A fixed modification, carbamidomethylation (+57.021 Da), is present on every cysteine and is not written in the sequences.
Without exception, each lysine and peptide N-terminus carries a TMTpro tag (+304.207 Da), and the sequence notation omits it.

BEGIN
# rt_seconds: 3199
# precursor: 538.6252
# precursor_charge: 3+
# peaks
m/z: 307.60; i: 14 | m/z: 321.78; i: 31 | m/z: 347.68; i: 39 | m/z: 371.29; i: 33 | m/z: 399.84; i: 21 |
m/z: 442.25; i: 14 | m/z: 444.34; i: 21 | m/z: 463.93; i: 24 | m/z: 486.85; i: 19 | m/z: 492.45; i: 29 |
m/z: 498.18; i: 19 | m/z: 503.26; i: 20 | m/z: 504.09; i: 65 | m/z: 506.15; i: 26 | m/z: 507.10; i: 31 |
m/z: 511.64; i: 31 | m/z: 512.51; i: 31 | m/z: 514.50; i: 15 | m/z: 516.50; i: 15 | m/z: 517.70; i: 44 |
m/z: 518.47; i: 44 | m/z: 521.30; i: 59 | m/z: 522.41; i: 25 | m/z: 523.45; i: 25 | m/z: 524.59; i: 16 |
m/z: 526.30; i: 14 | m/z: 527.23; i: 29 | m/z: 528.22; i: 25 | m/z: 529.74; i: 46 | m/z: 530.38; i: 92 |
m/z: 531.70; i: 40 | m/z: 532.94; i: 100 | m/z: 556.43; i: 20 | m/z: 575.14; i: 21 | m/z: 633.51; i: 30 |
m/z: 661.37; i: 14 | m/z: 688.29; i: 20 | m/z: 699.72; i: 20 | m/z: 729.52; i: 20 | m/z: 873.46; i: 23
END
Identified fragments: 503.26 y5; 688.29 y7 +GQ; 873.46 y9 +GQ; 486.85 y10^2+ +V; 442.25 b1 +H; 321.78 b3^2+ +SL; 371.29 b4^2+ +V; 463.93 b6^2+ +GQ; 492.45 b7^2+ +G; 556.43 b8^2+ +Q; 399.84 b5^2+ or y8-H2O^2+; 532.94 parent-H2O^3+
ID: HSLVGQGQSSGPR
Reliability: almost certain, 99%
Close rivals: n/a
Modified residues: only the fixed ones | Formula: C61[13C]7H113N21[15N]2O22 | Theoretical neutral mass: 1612.8606 Da | Precursor mass error: -4.2 ppm | Bonds covered: 6 of 12 | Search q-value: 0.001 | Source protein: Filaggrin (FLG, P20930) | Location: 2222-2234 | Precursor neutral mass: 1612.854 Da

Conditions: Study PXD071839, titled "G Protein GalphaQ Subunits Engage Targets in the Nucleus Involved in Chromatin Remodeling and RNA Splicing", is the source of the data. The biological source of the sample is Homo sapiens. Sample details: strain: HEK293A; material: cells; extract: streptavidin pulldown of biotinylated proteins; multiplexed conditions: Galphaq(Q209L)-TurboID, Galphaq(wild type)-TurboID, TurboID-CaaX control. Cleaved with trypsin. Instrument: Orbitrap Fusion; fragmentation: CID. The fragment scans are low resolution (about ±0.5 m/z).